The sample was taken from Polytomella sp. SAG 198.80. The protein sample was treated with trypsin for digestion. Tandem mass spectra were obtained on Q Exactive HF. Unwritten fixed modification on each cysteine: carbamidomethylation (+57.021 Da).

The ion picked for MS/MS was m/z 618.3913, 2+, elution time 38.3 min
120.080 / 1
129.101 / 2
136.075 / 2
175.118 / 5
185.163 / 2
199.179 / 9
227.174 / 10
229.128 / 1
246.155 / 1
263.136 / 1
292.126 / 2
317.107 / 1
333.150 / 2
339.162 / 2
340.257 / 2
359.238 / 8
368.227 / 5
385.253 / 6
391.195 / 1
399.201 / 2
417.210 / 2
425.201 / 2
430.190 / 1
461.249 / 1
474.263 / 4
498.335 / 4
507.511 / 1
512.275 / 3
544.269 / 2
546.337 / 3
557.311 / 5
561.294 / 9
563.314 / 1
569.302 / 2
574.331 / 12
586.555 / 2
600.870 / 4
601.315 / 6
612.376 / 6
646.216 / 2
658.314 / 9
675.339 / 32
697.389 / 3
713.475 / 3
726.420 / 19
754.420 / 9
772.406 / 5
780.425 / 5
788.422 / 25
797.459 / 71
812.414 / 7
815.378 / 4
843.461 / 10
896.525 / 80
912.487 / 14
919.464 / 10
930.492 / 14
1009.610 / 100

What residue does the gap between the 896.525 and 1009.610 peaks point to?
A gap of 113.085 fits leucine or isoleucine (L/I), residue mass 113.084.

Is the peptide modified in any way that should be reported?
No modifications to list.

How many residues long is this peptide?
It contains 11 residues.

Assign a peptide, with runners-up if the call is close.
{"LIIVANNLPLR": "99%"}

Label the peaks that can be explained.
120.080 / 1 n/a
129.101 / 2 n/a
136.075 / 2 n/a
175.118 / 5 y1
185.163 / 2 n/a
199.179 / 9 a2
227.174 / 10 b2
229.128 / 1 n/a
246.155 / 1 n/a
263.136 / 1 n/a
292.126 / 2 n/a
317.107 / 1 n/a
333.150 / 2 n/a
339.162 / 2 n/a
340.257 / 2 b3
359.238 / 8 n/a
368.227 / 5 y3-NH3
385.253 / 6 y3
391.195 / 1 n/a
399.201 / 2 n/a
417.210 / 2 n/a
425.201 / 2 n/a
430.190 / 1 n/a
461.249 / 1 n/a
474.263 / 4 n/a
498.335 / 4 y4
507.511 / 1 n/a
512.275 / 3 n/a
544.269 / 2 n/a
546.337 / 3 n/a
557.311 / 5 n/a
561.294 / 9 n/a
563.314 / 1 n/a
569.302 / 2 n/a
574.331 / 12 n/a
586.555 / 2 n/a
600.870 / 4 n/a
601.315 / 6 n/a
612.376 / 6 y5
646.216 / 2 n/a
658.314 / 9 n/a
675.339 / 32 n/a
697.389 / 3 n/a
713.475 / 3 n/a
726.420 / 19 y6
754.420 / 9 n/a
772.406 / 5 n/a
780.425 / 5 y7-NH3
788.422 / 25 n/a
797.459 / 71 y7
812.414 / 7 n/a
815.378 / 4 n/a
843.461 / 10 n/a
896.525 / 80 y8
912.487 / 14 n/a
919.464 / 10 n/a
930.492 / 14 n/a
1009.610 / 100 y9